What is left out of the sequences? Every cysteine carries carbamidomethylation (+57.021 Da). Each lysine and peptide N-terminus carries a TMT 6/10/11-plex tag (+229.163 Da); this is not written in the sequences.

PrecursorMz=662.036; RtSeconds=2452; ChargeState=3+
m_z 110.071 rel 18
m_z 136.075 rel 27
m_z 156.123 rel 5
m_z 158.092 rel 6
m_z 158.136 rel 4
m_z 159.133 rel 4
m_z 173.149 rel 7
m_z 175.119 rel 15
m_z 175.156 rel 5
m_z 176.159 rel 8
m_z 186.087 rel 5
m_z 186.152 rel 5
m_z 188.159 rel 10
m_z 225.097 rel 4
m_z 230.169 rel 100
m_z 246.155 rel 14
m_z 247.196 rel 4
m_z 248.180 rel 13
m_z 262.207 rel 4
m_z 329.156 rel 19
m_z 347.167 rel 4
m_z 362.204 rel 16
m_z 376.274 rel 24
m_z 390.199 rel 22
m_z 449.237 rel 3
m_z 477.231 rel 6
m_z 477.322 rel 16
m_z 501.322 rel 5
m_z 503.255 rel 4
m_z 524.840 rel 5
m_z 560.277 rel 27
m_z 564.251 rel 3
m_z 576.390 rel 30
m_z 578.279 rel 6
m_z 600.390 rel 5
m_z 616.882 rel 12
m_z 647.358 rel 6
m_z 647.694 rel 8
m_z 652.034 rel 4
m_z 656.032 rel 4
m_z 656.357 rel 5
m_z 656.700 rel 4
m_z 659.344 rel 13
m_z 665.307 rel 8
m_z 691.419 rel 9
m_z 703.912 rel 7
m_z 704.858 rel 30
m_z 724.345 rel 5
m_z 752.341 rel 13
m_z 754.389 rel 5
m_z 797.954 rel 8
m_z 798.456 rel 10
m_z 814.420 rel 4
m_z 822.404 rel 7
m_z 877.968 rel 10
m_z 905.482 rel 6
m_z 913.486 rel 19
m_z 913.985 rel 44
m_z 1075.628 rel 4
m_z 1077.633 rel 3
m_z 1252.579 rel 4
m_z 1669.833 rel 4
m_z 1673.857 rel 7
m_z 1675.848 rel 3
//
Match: CSTSSPSKDVTK
ID confidence: 99%
Calculated monoisotopic mass: 1983.0915 Da
Cleavages seen: 10 of 11
Species: Mus musculus
Peaks accounted for: 376.274 y1 +K, 477.322 y2 +T, 576.390 y3 +V, 691.419 y4 +D, 524.840 y5^2 +K, 616.882 y7^2 +PS, 703.912 y9^2 +SS, 797.954 y11^2 +ST, 390.199 b1 +C, 477.231 b2 +S, 578.279 b3 +T, 665.307 b4 +S, 752.341 b5 +S, 704.858 b9^2, 754.389 b10^2 +V, 362.204 a1, 449.237 a2, 724.345 a5, 656.032 precursor-18^3, 656.357 precursor-17^3, 230.169 tag ion, 798.456 y11^2 M+1

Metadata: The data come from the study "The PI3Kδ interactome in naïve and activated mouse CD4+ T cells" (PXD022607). organism=Mus musculus. Recorded for this sample: material: CD4+ T cell blasts; extract: streptavidin affinity purification; mixed: p110δ-AviTag vs control pull-down, unstimulated vs TCR-stimulated. Proteins were digested with trypsin. Data were collected with HCD fragmentation on Q Exactive Plus.